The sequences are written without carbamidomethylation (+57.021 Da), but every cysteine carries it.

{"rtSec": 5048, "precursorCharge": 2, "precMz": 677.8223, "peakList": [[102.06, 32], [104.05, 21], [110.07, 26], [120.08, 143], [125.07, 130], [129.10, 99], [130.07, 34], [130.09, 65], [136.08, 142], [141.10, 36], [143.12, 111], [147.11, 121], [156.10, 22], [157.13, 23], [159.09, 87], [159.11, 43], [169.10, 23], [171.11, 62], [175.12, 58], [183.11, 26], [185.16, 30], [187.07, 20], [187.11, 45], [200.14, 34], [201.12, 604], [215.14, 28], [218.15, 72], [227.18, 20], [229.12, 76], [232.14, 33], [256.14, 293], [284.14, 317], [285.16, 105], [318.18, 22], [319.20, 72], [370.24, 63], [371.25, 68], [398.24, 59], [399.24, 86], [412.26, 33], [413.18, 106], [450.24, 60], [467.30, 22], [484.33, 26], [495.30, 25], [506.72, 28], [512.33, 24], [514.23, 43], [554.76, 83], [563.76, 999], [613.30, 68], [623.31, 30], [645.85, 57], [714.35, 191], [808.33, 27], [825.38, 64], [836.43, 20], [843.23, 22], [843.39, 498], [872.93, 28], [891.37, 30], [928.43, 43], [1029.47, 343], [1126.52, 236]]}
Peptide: DIPWETYMTAK (99%)
Modified residues: none; Calculated mass: 1353.6275 Da; Bond coverage: 9 of 10; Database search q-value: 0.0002; From protein: V-type proton ATPase subunit H (AXG93_4201s1610, A0A176WBA2); Location: 16-26; Organism: Marchantia polymorpha; Measured neutral mass: 1353.630 Da; Order not fixed by the main ion series: D1-I2
Explained peaks:
147.11  y1 +K
218.15  y2 +A
319.20  y3 +T
450.24  y4 +M
613.30  y5 +Y
714.35  y6 +T
843.39  y7 +E
1029.47  y8 +W
1126.52  y9 +P
563.76  y9²⁺
229.12  b2 +DI
129.10  y1-H2O
130.09  y1-NH3
200.14  y2-H2O
825.38  y7-H2O
506.72  y8-NH3²⁺
554.76  y9-H2O²⁺
201.12  a2
256.14  internal-PW-CO
284.14  internal-PW
413.18  internal-PWE
514.23  internal-PWET
808.33  internal-PWETYM
102.06  Imm-E
104.05  Imm-M
136.08  Imm-Y
159.09  Imm-W

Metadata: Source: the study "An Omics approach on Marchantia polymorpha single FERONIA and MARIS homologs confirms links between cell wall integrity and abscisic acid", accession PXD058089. The biological source of the sample is Marchantia polymorpha. The sample: run type: fraction series; material: thallus with rhizoids; pooled conditions: Tak-1, Tak-2, Mpfer-1, Mpmri-1; extract: strong cation exchange fractionation; fraction: SCX fraction 7. Digestion: trypsin. The instrument in this experiment was Q Exactive Plus; ions were fragmented by HCD.